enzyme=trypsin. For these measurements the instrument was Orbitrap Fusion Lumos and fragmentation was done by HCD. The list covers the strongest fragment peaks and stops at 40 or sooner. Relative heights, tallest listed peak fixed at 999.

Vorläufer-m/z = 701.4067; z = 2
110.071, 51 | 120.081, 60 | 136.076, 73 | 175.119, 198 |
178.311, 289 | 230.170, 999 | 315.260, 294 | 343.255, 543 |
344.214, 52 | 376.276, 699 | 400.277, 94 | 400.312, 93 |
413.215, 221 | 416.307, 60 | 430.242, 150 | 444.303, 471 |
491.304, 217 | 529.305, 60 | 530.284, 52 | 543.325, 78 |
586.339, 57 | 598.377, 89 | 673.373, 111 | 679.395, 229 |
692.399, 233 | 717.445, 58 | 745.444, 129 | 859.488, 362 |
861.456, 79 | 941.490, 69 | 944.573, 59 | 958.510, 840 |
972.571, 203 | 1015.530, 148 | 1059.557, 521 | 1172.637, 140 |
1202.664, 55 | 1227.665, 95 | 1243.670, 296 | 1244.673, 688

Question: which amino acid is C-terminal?
Arginine, symbol R.

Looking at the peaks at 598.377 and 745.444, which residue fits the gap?
Observed 147.067, residue mass 147.068, matched to phenylalanine (F).

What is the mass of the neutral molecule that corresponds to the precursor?
That works out to 1400.799 Da: (m/z − 1.00728) × 2.

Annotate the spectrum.
m/z 175.12: y1 +R
m/z 430.24: y4 +PAS
m/z 543.33: y5 +L
m/z 861.46: y8 +GFN
m/z 958.51: y9 +P
m/z 1059.56: y10 +T
m/z 530.28: y10²⁺
m/z 343.26: b1 +(tmt)-I
m/z 444.30: b2 +T
m/z 598.38: b4 +PG
m/z 745.44: b5 +F
m/z 859.49: b6 +N
m/z 972.57: b7 +L
m/z 413.22: y4-NH3
m/z 941.49: y9-NH3
m/z 315.26: a1
m/z 416.31: a2
m/z 717.45: a5
m/z 944.57: a7
m/z 692.40: p-H2O²⁺
m/z 120.08: immonium F
m/z 230.17: whole tag

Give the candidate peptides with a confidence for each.
(tmt)-ITPGFNLPASR, 0.99

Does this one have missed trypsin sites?
None.

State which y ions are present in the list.
y1, y4, y5, y8, y9 and y10.

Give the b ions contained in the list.
b1, b2, b4, b5, b6 and b7.